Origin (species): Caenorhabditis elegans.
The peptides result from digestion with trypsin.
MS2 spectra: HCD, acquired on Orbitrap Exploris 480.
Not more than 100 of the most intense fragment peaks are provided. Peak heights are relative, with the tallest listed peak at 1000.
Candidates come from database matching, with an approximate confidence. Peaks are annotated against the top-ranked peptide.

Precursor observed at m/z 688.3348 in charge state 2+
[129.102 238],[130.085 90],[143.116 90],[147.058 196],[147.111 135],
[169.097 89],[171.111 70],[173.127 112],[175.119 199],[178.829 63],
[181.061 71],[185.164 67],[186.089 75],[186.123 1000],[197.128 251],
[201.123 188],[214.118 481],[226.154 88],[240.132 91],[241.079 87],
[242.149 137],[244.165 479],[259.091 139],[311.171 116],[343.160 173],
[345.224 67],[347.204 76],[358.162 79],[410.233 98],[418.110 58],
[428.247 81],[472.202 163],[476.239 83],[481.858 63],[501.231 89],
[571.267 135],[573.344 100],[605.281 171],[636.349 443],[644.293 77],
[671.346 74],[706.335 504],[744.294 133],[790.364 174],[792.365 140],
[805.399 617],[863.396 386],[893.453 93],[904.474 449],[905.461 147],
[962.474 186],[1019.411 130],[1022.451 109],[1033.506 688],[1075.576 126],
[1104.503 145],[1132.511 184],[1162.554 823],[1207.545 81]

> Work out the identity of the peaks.
y1 175.119
y3 347.204
y4 476.239
y5 605.281
y6 706.335
y7 805.399
y8 904.474
y9 1033.506
y10 1162.554
b2 214.118
b3 343.160
b4 472.202
b5 571.267
a2 186.123
VT-CO internal 173.127
VT internal 201.123
EE-H2O internal 241.079
EE internal 259.091
VEE internal 358.162

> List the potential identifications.
  NVEEVVTEETAR - high, 90%

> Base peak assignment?
Identity of m/z 186.123: a2 - the first 2 residues (NV), charge 1+, minus CO.

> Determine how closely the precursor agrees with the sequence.
Computed m/z 688.3386, giving -5.6 ppm error.